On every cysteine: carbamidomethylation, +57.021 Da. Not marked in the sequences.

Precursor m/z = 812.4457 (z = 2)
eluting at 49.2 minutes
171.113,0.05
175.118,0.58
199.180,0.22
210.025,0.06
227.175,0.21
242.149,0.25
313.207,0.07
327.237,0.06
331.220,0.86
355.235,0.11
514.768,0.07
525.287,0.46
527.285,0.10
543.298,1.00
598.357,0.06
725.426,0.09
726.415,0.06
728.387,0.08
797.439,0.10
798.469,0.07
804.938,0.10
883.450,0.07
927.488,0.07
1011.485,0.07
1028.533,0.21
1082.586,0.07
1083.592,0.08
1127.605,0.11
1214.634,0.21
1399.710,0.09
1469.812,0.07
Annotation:
| m/z | ion |
|---|---|
| 175.118 | y1 |
| 331.220 | y2 |
| 543.298 | y4 |
| 171.113 | b2 |
| 242.149 | b3 |
| 355.235 | b4 |
| 725.426 | b7 |
| 313.207 | y2-H2O |
| 525.287 | y4-H2O |
| 327.237 | a4 |
| 199.180 | int(LL-CO) |
| 227.175 | int(LL) |
Sequence: VAALLEQAGIDPDRR
How sure: firm
Modified residues: none
Precursor error: +1.7 ppm
Matched intensity: 69%
Cleavages seen: 7 of 14
Organism: Amycolatopsis mediterranei
Observed mass: 1622.877 Da

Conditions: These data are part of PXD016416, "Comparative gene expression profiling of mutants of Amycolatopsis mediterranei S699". Species sampled: Amycolatopsis mediterranei S699. The sample: material: cells. Digestion was done with trypsin. Instrument = Q Exactive.